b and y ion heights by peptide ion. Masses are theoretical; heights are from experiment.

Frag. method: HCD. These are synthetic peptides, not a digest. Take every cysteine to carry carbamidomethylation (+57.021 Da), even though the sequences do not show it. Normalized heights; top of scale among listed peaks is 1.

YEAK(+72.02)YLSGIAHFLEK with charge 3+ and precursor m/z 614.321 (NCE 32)
• 147.113 0.40 [y1]
• 195.123 0.09 [y3++]
• 293.113 1.00 [b2]
• 337.187 0.09 [y5++]
• 364.150 0.16 [b3]
• 457.758 0.13 [y8++]
• 501.274 0.11 [y9++]
• 536.308 0.20 [y4]
• 549.279 0.14 [b9++]
• 639.348 0.14 [y11++]
• 653.327 0.25 [b11++]
• 673.367 0.05 [y5]
• 727.330 0.06 [b5]
• 739.406 0.10 [y12++]
• 744.404 0.25 [y6]
• 774.925 0.08 [y13++]
• 839.446 0.33 [y14++]
• 857.488 0.19 [y7]
• 914.509 0.14 [y8]
• 1001.541 0.61 [y9]
• 1114.625 0.20 [y10]
• 1277.689 0.31 [y11]

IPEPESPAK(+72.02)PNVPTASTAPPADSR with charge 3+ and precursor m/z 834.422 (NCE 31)
• 175.119 0.17 [y1]
• 211.144 0.10 [b2]
• 262.151 0.59 [y2]
• 321.664 0.18 [y6++]
• 340.187 0.07 [b3]
• 377.178 0.08 [y3]
• 448.215 0.02 [y4]
• 511.264 0.21 [b9++]
• 545.268 0.14 [y5]
• 566.282 0.18 [b5]
• 585.791 0.09 [y12++]
• 616.812 0.01 [b11++]
• 635.325 0.06 [y13++]
• 642.321 1.00 [y6]
• 653.314 0.12 [b6]
• 666.346 0.39 [b12++]
• 713.358 0.22 [y7]
• 740.873 0.01 [y15++]
• 814.405 0.18 [y8]
• 821.404 0.18 [b8]
• 901.437 0.36 [y9]
• 972.474 0.17 [y10]
• 1021.520 0.58 [b9]
• 1027.526 0.03 [b20++]
• 1073.522 0.08 [y11]
• 1170.575 0.85 [y12]
• 1232.616 0.08 [b11]
• 1331.684 0.32 [b12]

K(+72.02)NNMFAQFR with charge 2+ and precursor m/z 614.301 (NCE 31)
• 175.119 1.00 [y1]
• 315.166 0.30 [b2]
• 322.187 0.17 [y2]
• 354.163 0.33 [b5++]
• 429.209 0.40 [b3]
• 450.246 0.15 [y3]
• 453.711 0.05 [b7++]
• 521.283 0.37 [y4]
• 527.245 0.14 [b8++]
• 560.250 0.04 [b4]
• 668.352 0.32 [y5]
• 778.355 0.01 [b6]
• 799.392 0.27 [y6]
• 913.435 0.40 [y7]
• 1027.478 0.20 [y8]

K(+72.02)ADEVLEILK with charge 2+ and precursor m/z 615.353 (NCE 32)
• 147.113 0.92 [y1]
• 260.197 0.57 [y2]
• 364.695 0.05 [b6++]
• 373.281 0.37 [y3]
• 387.187 0.51 [b3]
• 429.216 0.54 [b7++]
• 502.324 0.33 [y4]
• 516.230 0.20 [b4]
• 542.300 0.05 [b9++]
• 615.298 0.16 [b5]
• 714.476 0.26 [y6]
• 728.383 0.11 [b6]
• 843.519 0.23 [y7]
• 857.425 0.11 [b7]
• 958.546 1.00 [y8]
• 970.509 0.10 [b8]
• 1029.583 0.76 [y9]

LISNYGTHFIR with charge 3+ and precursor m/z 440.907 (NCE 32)
• 175.119 0.34 [y1]
• 227.175 0.30 [b2]
• 286.669 0.11 [y4++]
• 288.203 0.14 [y2]
• 314.207 0.02 [b3]
• 337.193 0.08 [y5++]
• 365.703 0.13 [y6++]
• 428.250 0.01 [b4]
• 435.271 0.29 [y3]
• 447.235 0.38 [y7++]
• 504.257 0.22 [y8++]
• 547.773 1.00 [y9++]
• 572.330 0.36 [y4]
• 573.801 0.01 [b10++]
• 591.314 0.01 [b5]
• 604.315 0.14 [y10++]
• 673.378 0.19 [y5]
• 730.399 0.88 [y6]
• 893.463 0.48 [y7]
• 1007.506 0.06 [y8]
• 1033.510 0.01 [b9]
• 1094.538 0.03 [y9]

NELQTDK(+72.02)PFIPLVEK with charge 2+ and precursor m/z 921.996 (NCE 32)
• 147.113 0.16 [y1]
• 244.093 0.62 [b2]
• 276.155 0.17 [y2]
• 357.177 0.41 [b3]
• 375.224 0.14 [y3]
• 451.217 0.01 [b7++]
• 471.787 0.02 [y8++]
• 485.235 0.05 [b4]
• 488.308 0.04 [y4]
• 571.845 0.01 [y9++]
• 585.361 1.00 [y5]
• 586.283 0.05 [b5]
• 679.882 0.02 [y11++]
• 698.445 0.06 [y6]
• 701.310 0.02 [b6]
• 800.453 0.01 [y13++]
• 845.513 0.03 [y7]
• 942.566 0.37 [y8]
• 998.479 0.01 [b8]
• 1142.682 0.06 [y9]
• 1257.709 0.08 [y10]
• 1258.631 0.01 [b10]
• 1358.757 0.11 [y11]
• 1468.768 0.01 [b12]
• 1486.815 0.03 [y12]

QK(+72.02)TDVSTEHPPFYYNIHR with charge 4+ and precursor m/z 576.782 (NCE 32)
• 156.593 0.05 [y2++]
• 175.119 0.72 [y1]
• 213.135 0.23 [y3++]
• 270.156 0.20 [y4++]
• 329.182 0.26 [b2]
• 351.688 0.07 [y5++]
• 399.191 0.03 [b10+++]
• 402.873 0.03 [y9+++]
• 425.262 0.49 [y3]
• 430.230 0.16 [b3]
• 433.219 0.08 [y6++]
• 448.560 0.03 [y10+++]
• 539.305 0.86 [y4]
• 545.257 0.14 [b4]
• 549.757 0.09 [b9++]
• 554.267 0.34 [y13+++]
• 555.280 0.40 [y8++]
• 587.290 0.02 [y14+++]
• 589.274 0.05 [b14+++]
• 598.283 0.14 [b10++]
• 603.806 1.00 [y9++]
• 644.325 0.03 [b5]
• 646.810 0.02 [b11++]
• 659.315 0.06 [y16+++]
• 672.336 0.15 [y10++]
• 702.368 0.60 [y5]
• 720.344 0.11 [b12++]
• 731.357 0.04 [b6]
• 736.857 0.02 [y11++]
• 787.381 0.07 [y12++]
• 801.875 0.02 [b13++]
• 830.897 0.39 [y13++]
• 832.405 0.04 [b7]
• 865.432 0.09 [y6]
• 880.431 0.38 [y14++]
• 883.407 0.03 [b14++]
• 937.945 0.03 [y15++]
• 940.429 0.03 [b15++]
• 961.447 0.01 [b8]
• 988.469 0.06 [y16++]
• 1012.500 0.07 [y7]
• 1098.506 0.03 [b9]
• 1109.553 0.17 [y8]
• 1206.605 0.23 [y9]
• 1343.664 0.01 [y10]
• 1472.707 0.01 [y11]

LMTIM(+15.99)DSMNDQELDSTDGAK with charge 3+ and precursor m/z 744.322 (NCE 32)
• 147.113 0.55 [y1]
• 245.132 0.56 [b2]
• 275.171 0.68 [y3]
• 346.180 0.54 [b3]
• 347.156 0.10 [y7++]
• 390.198 0.25 [y4]
• 403.698 0.04 [y8++]
• 459.264 0.18 [b4]
• 491.246 0.22 [y5]
• 578.278 0.56 [y6]
• 646.784 0.01 [y12++]
• 693.305 1.00 [y7]
• 712.304 0.05 [y13++]
• 806.389 0.71 [y8]
• 808.358 0.07 [b7]
• 935.432 0.54 [y9]
• 939.398 0.03 [b8]
• 993.917 0.01 [y18++]
• 1063.490 0.10 [y10]
• 1178.517 0.05 [y11]
• 1292.560 0.13 [y12]

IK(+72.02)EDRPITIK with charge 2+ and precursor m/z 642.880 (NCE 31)
• 147.113 1.00 [y1]
• 260.197 0.44 [y2]
• 314.207 0.39 [b2]
• 357.693 0.04 [b5++]
• 361.245 0.30 [y3]
• 364.245 0.04 [y6++]
• 443.250 0.05 [b3]
• 462.761 0.07 [b7++]
• 486.280 0.02 [y8++]
• 513.285 0.56 [b8++]
• 569.827 0.05 [b9++]
• 571.381 0.12 [y5]
• 586.338 0.61 [y9++]
• 714.378 0.06 [b5]
• 727.482 0.12 [y6]
• 842.509 0.09 [y7]
• 924.515 0.12 [b7]
• 971.552 0.54 [y8]
• 1025.563 0.37 [b8]
• 1138.647 0.43 [b9]
• 1171.668 0.22 [y9]

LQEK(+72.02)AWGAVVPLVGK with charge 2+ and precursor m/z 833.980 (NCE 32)
• 147.113 0.05 [y1]
• 204.134 0.27 [y2]
• 242.150 0.27 [b2]
• 303.203 0.21 [y3]
• 371.193 0.18 [b3]
• 416.287 0.01 [y4]
• 513.340 1.00 [y5]
• 571.309 0.11 [b4]
• 612.408 0.16 [y6]
• 642.346 0.10 [b5]
• 648.887 0.01 [y12++]
• 682.882 0.01 [b12++]
• 711.476 0.04 [y7]
• 782.513 0.06 [y8]
• 828.425 0.03 [b6]
• 839.535 0.22 [y9]
• 885.446 0.02 [b7]
• 956.484 0.05 [b8]
• 1025.614 0.20 [y10]
• 1055.552 0.05 [b9]
• 1096.651 0.16 [y11]
• 1154.620 0.01 [b10]
• 1251.673 0.01 [b11]
• 1296.767 0.02 [y12]
• 1364.757 0.01 [b12]
• 1425.810 0.03 [y13]
• 1463.826 0.01 [b13]